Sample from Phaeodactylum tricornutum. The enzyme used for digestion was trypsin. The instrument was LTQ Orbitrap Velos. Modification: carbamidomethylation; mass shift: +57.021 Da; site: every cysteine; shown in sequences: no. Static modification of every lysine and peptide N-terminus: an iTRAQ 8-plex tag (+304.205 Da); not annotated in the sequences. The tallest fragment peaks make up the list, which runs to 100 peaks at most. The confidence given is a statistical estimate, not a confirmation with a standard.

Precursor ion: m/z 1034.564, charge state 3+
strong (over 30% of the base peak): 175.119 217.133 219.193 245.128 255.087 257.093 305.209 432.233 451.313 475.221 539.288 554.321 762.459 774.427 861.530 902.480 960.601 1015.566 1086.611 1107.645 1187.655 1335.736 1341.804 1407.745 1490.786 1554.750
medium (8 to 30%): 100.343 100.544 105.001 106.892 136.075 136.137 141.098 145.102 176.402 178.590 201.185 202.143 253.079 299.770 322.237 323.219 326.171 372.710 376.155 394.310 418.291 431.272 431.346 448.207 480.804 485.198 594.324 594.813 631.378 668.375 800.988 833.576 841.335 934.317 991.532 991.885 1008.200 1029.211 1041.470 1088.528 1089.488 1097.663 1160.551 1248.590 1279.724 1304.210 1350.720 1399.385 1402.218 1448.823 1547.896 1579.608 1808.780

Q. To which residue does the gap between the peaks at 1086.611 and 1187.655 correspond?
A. The spacing comes out at 101.044. That corresponds to threonine (T), residue mass 101.048.

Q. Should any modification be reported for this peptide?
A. Yes, this peptide carries oxidation on M8 and oxidation on M13.

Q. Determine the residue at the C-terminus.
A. R, arginine.

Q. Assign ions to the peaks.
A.
y1 +R: 175.12
y3 +WA: 432.23
y7: 774.43
y8 +Q: 902.48
y9 +I: 1015.57
y10 +A: 1086.61
y11 +T: 1187.66
y11^2: 594.32
y12 +Y: 1350.72
y13 +G: 1407.75
y14 +M(ox): 1554.75
b5: 762.46
b6 +V: 861.53
b7 +V: 960.60
b8 +M(ox): 1107.65
b10 +ID: 1335.74
b11 +L: 1448.82
b12 +V: 1547.90
b4-H2O: 631.38
internal M(ox)ID: 376.16
internal VM(ox)ID: 475.22
immonium Y: 136.08
cleaved tag: 305.21

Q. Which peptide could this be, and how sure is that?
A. TVGSIVVM(ox)IDLVM(ox)GYTAIQSAAIWAR (prob. 99%)

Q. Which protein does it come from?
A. Ribulose bisphosphate carboxylase large chain (rbcL, Q9TK52), residues 263 to 288.

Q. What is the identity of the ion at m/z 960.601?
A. The signal at m/z 960.601 corresponds to b7, namely the first 7 residues (TVGSIVV), charge 1+.